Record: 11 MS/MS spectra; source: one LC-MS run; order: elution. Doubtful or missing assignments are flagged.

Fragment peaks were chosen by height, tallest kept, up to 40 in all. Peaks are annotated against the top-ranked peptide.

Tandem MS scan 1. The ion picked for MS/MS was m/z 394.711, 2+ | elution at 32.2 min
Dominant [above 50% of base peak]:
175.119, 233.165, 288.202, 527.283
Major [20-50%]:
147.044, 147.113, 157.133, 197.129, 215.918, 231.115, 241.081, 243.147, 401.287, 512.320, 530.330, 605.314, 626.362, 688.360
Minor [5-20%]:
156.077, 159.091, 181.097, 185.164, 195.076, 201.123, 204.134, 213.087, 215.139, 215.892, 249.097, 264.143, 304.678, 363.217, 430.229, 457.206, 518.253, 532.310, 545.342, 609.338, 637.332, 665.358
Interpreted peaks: no assignments
Candidate peptides: none found
Neutral mass: 787.407 Da

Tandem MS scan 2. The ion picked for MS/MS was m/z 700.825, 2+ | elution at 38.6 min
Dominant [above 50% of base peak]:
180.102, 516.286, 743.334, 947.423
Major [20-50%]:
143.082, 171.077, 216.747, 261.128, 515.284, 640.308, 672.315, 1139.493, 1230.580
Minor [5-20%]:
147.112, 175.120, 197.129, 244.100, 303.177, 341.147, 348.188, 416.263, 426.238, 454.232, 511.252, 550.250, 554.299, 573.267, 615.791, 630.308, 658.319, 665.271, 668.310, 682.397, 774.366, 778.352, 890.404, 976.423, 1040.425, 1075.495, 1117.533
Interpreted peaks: 175.120 y1+, 573.267 y5+, 743.334 y7+, 890.404 y8+, 947.423 y9+, 1117.533 y11+, 1230.580 y12+, 615.791 y12++, 672.315 y13++, 171.077 b2+, 341.147 b4+, 454.232 b5+, 511.252 b6+, 658.319 b7+, 640.308 b7-H2O+, 143.082 a2+, 426.238 a5+
Candidate peptides:
  GP[Oxidation]P[Oxidation]GLGFP[Oxidation]GP[Oxidation]P[Oxidation]GDR (0.75)
Neutral mass: 1399.635 Da

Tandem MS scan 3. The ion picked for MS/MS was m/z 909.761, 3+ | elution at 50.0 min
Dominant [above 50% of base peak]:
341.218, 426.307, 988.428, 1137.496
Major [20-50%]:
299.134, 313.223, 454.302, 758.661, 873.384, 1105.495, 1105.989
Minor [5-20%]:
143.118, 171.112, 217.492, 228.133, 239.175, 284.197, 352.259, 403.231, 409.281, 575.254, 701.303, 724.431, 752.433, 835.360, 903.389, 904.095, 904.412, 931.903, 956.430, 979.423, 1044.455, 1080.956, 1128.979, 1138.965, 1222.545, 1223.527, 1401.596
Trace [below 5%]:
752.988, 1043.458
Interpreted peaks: 403.231 y5+, 835.360 y9+, 1401.596 y15+, 701.303 y15++, 903.389 y19++, 931.903 y20++, 988.428 y21++, 1080.956 y23++, 1137.496 y24++, 1222.545 y26++, 171.112 b2+, 284.197 b3+, 341.218 b4+, 454.302 b5+, 752.433 b8+, 956.430 y21-CH4SO++, 979.423 y21-H2O++, 1043.458 y22-H2O++, 1105.495 y24-CH4SO++, 1128.979 y24-NH3++, 143.118 a2+, 313.223 a4+, 426.307 a5+, 724.431 a8+, 904.095 precursor-NH3+++, 299.134 internal P[Oxidation]GQ, 575.254 internal P[Oxidation]GPP[Oxidation]GH, 1105.989 y24-CH4SO++ M+1
Candidate peptides:
  GLLGLP[Oxidation]GQP[Oxidation]GPP[Oxidation]GHP[Oxidation]GPP[Oxidation]GEP[Oxidation]GM[Oxidation]DGAAGK (0.30)
Neutral mass: 2726.261 Da

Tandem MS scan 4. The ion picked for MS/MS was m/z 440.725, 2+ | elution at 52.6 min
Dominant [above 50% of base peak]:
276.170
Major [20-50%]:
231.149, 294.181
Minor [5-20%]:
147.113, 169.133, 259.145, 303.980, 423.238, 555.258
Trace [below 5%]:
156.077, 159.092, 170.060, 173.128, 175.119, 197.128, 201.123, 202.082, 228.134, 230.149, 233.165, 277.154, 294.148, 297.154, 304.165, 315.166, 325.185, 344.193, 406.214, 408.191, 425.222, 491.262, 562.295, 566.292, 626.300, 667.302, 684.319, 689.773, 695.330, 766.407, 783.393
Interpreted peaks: 147.113 y1+, 294.181 y2+, 425.222 y3+, 684.319 y5+, 783.393 y6+, 197.128 b2+, 325.185 b3+, 276.170 y2-H2O+, 277.154 y2-NH3+, 408.191 y3-NH3+, 667.302 y5-NH3+, 169.133 a2+
Candidate peptides:
  PVQMMFK (0.99)
PTMs: none
Neutral mass: 879.435 Da
Order taken from the database: none

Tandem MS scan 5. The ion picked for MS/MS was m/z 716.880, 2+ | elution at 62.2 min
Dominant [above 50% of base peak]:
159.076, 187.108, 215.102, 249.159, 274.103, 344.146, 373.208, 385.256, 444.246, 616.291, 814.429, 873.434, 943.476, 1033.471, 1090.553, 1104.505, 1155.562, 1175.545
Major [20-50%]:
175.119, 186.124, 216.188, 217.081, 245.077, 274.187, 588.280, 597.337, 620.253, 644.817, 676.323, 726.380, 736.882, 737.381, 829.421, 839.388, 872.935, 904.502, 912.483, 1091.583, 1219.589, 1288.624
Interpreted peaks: 1091.583 y10+
Candidate peptides:
  NNLAGAEELFARK (0.15)
  N[Deamidated]VQSVSIVDTELK (0.10)
More than one peptide fits the precursor and some of the fragments.
Neutral mass: 1431.745 Da

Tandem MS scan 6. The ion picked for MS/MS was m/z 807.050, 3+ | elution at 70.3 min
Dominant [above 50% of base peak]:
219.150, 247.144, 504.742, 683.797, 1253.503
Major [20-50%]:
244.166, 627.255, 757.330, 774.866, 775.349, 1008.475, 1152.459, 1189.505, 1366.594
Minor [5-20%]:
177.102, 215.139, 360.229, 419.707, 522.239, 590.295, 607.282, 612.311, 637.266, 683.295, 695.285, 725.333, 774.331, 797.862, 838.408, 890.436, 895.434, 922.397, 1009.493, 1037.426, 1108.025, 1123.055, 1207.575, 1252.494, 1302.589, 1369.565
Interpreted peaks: 612.311 y6+, 838.408 y8+, 419.707 y8++, 895.434 y9+, 1008.475 y10+, 504.742 y10++, 1108.025 y22++, 1207.575 b12+, 177.102 a2+, 607.282 internal P[Oxidation]GLEGH
Candidate peptides:
  GFP[Oxidation]GLEGHP[Oxidation]GLP[Oxidation]GFP[Oxidation]GPEGPP[Oxidation]GP[Oxidation]R (0.15)
  GFP[Oxidation]GLEGHP[Oxidation]GLP[Oxidation]GFP[Oxidation]GPEGP[Oxidation]P[Oxidation]GPR (0.15)
Same sequence; the site is what is uncertain.
Neutral mass: 2418.128 Da

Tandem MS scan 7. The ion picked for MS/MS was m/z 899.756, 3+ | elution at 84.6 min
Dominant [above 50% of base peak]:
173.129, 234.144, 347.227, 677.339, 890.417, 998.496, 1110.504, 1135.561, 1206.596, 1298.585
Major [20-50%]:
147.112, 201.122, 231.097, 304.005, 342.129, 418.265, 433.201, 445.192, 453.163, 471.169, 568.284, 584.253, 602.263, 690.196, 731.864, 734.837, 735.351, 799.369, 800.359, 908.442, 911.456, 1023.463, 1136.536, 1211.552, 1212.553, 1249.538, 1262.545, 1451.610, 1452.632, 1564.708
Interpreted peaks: 433.201 y3+, 908.442 y7+, 1023.463 y8+, 1110.504 y9+, 1211.552 y10+, 1298.585 y11+, 602.263 b5+, 890.417 y7-H2O+, 342.129 b3-H2O+, 471.169 b4-H2O+, 584.253 b5-H2O+, 231.097 a2+, 1212.553 y10+ M+1
Candidate peptides:
  EETEIINPETELSTSDNTFIEER as its M+1 isotope (0.90)
PTMs: none
Neutral mass: 2696.246 Da (M+1 peak)
Order taken from the database: E1-I5, I6-L12, N17-I20, E21-R23

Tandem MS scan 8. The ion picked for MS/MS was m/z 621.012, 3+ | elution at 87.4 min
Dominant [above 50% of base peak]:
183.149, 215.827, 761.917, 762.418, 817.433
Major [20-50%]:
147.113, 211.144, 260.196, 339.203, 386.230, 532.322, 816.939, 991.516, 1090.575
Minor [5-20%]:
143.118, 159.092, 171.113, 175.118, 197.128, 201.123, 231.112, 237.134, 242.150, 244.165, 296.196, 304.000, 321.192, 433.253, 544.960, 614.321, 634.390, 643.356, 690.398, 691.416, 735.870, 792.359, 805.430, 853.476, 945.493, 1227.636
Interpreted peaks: 147.113 y1+, 260.196 y2+, 690.398 y6+, 805.430 y7+, 991.516 y8+, 1090.575 y9+, 1227.636 y10+, 614.321 y10++, 761.917 y13++, 211.144 b2+, 339.203 b3+, 634.390 b6+, 386.230 b7++, 816.939 y14-H2O++, 817.433 y14-NH3++, 321.192 b3-H2O+, 735.870 b13-H2O++, 183.149 a2+, 197.128 internal PV, 237.134 internal VH, 242.150 internal LQ, 296.196 internal PVV, 433.253 internal PVVH, 532.322 internal PVVHV, 159.092 imm(W), 762.418 y13++ M+1
Candidate peptides:
  PLQPVVHVWDSETLLK (0.99)
PTMs: none
Neutral mass: 1860.014 Da
Order taken from the database: P1-L2, P4-V6, S11-L14

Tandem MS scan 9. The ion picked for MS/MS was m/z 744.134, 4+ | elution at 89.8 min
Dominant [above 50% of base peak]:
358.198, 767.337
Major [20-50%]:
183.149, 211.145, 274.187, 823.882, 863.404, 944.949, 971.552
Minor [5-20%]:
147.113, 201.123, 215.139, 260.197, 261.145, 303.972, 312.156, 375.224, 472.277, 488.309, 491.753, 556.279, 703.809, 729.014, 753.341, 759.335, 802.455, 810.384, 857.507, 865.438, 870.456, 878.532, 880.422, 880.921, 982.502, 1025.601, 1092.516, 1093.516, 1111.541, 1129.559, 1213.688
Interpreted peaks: 147.113 y1+, 260.197 y2+, 375.224 y3+, 488.309 y4+, 857.507 y7+, 971.552 y8+, 1213.688 y10+, 767.337 b15++, 823.882 b16++, 880.422 b17++, 944.949 b18++, 358.198 y3-NH3+, 880.921 b17++ M+1
Candidate peptides:
  NPPSARN[Deamidated]GGHETDAQILELNQQLLDLK as its M+1 isotope (0.75)
  N[Deamidated]PPSARNGGHETDAQILELNQQLLDLK as its M+1 isotope (0.10)
Neutral mass: 2972.507 Da (M+1 peak)

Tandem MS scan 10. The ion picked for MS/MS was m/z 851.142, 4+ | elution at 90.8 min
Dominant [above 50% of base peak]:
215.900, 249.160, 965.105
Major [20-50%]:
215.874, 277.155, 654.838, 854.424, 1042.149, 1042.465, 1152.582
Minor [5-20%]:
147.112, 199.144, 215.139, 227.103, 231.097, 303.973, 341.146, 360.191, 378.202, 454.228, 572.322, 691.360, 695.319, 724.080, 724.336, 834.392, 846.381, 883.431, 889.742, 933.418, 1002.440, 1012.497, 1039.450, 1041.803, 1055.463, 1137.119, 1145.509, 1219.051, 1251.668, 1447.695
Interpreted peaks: 147.112 y1+, 654.838 y11++, 883.431 y15++, 1145.509 y19++, 1219.051 y20++, 889.742 y22+++, 965.105 y24+++, 1041.803 y26+++, 277.155 b2+, 378.202 b3+, 1042.149 b26+++, 360.191 b3-H2O+, 249.160 a2+, 846.381 precursor-NH3++++, 215.139 internal IT, 227.103 internal EP, 231.097 internal TE
Candidate peptides:
  YITEPEMVFEEHEVNEDIRPMTAFESEK as its M+2 isotope (0.90)
PTMs: none
Neutral mass: 3400.539 Da (M+2 peak)
Order taken from the database: Y1-I2, P5-E6, M7-V8, E10-E13, V14-D17, I18-S26

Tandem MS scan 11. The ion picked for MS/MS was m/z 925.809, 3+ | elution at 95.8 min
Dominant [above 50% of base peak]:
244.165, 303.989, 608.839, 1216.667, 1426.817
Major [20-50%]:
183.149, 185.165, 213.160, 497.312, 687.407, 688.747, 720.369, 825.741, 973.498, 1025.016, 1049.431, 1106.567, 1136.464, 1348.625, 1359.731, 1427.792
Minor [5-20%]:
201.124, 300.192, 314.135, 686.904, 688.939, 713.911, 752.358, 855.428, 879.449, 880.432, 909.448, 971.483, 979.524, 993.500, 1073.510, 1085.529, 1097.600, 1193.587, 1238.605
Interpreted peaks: 244.165 y2+, 497.312 y5+, 1216.667 y12+, 608.839 y12++, 1426.817 y14+, 713.911 y14++, 1025.016 y19++, 213.160 b2+, 300.192 b3+, 1348.625 b12+, 185.165 a2+, 201.124 internal LS, 314.135 internal SPE
Candidate peptides:
  VLSPESLSC[Carbamidomethyl]M[Oxidation]EVPIPLSDGHLPGVPK as its M+1 isotope (0.80)
  VLSP[Oxidation]ESLSC[Carbamidomethyl]MEVPIPLSDGHLPGVPK as its M+1 isotope (0.10)
Same sequence; the site is what is uncertain.
Neutral mass: 2774.405 Da (M+1 peak)

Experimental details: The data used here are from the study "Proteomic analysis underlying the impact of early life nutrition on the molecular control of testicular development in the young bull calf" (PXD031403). organism=Bos taurus. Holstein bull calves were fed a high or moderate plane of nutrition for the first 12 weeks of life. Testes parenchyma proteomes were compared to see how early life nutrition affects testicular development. Sample details: material: testes parenchyma. The protease here was trypsin. MS/MS on Q Exactive, fragmentation by HCD.